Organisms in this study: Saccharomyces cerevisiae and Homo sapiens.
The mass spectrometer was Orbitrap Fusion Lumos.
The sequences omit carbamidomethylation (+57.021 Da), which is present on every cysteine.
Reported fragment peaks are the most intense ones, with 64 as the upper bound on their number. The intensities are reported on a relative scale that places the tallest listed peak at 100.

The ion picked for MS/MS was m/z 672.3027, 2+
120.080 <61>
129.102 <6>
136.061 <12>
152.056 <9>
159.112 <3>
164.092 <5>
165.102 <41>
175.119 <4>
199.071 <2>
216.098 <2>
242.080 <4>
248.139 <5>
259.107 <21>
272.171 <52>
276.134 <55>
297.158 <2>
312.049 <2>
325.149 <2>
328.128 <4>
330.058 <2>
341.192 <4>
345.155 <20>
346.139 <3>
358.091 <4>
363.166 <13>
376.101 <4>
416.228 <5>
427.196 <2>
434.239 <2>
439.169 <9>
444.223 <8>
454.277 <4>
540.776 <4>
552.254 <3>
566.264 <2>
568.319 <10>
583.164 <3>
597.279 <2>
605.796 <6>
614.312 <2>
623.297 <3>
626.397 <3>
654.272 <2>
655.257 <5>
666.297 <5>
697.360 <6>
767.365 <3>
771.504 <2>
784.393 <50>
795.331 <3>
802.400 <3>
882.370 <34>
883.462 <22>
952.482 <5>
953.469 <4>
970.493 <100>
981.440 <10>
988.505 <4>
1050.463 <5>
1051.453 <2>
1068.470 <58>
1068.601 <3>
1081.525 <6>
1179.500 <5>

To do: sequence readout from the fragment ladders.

At charge 2+, a precursor m/z of 672.3027 gives a neutral mass of 1342.591 Da.

y series, C-terminal end first, starting from the mass of water plus a proton (19.018):
y1 175.119: +156.101 = R
y2 272.171: +97.052 = P
y3 439.169: +166.998 = S(+79.97)
y4 552.254: +113.085 = L/I
y5 666.297: +114.043 = N
y6 795.331: +129.034 = E
y7 882.370: +87.039 = S
y8 981.440: +99.070 = V
y9 1068.470: +87.030 = S
The whole peptide (MH+) lies 275.13 above the last y ion, matching a mass that would fit F + Q, or K + M(+15.99)

b-ion ladder, read starting at the N-terminus, from a single proton (1.007):
b2 276.134: +275.127 = a mass that would fit F + Q, or K + M(+15.99)
b3 363.166: +87.032 = S

These singly charged ions give only part of the sequence: [275.127]SVSENLS[Phospho]PR. L is written for L/I.

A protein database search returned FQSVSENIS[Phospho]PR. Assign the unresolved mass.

The gap of 275.127 is FQ, calculated 275.127.
Peptide mass: 1342.592 Da (calculated).

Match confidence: very strong, 99%
Peak annotations: 120.08 = Imm-F | 175.12 = y1+ | 216.10 = internal QS | 248.14 = a2+ | 259.11 = b2-NH3+ | 272.17 = y2+ | 276.13 = b2+ | 341.19 = y3-H3PO4+ | 345.16 = b3-H2O+ | 346.14 = b3-NH3+ | 363.17 = b3+ | 439.17 = y3+ | 444.22 = b4-H2O+ | 454.28 = y4-H3PO4+ | 552.25 = y4+ | 568.32 = y5-H3PO4+ | 666.30 = y5+ | 697.36 = y6-H3PO4+ | 784.39 = y7-H3PO4+ | 795.33 = y6+ | 882.37 = y7+ | 883.46 = y8-H3PO4+ | 970.49 = y9-H3PO4+ | 981.44 = y8+ | 1050.46 = y9-H2O+ | 1051.45 = y9-NH3+ | 1068.47 = y9+ | 1179.50 = y10-NH3+